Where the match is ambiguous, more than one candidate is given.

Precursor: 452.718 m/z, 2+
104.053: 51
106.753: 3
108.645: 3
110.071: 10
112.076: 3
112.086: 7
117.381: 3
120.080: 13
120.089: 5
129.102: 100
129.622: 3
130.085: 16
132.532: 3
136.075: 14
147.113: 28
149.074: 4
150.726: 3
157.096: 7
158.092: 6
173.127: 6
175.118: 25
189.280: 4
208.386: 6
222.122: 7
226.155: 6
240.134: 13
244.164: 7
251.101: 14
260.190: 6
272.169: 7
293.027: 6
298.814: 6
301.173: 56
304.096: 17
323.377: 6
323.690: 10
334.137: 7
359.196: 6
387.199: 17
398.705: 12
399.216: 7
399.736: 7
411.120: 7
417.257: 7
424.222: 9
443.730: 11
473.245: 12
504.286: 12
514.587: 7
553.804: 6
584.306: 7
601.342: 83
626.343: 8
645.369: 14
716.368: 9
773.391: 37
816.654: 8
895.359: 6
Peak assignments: 147.113 (y1 +K); 504.286 (y4 +NSR); 601.342 (y5 +P); 301.173 (y5++); 716.368 (y6 +D); 773.391 (y7 +G); 387.199 (y7++); 304.096 (b3 +MGD); 129.102 (y1-H2O); 130.085 (y1-NH3); 104.053 (Imm-M); 112.086 (Imm-R-NH3)
Interpretation: MGDPNSRK (prob. 99%)
Modifications: none; Formula: C35H61N13O13S; Matched intensity: 55%; Residues whose order the peaks leave open: N5-R7

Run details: Conditions of this sample: run type: standard. Fragmentation mode: HCD. Origin: chemical peptide synthesis.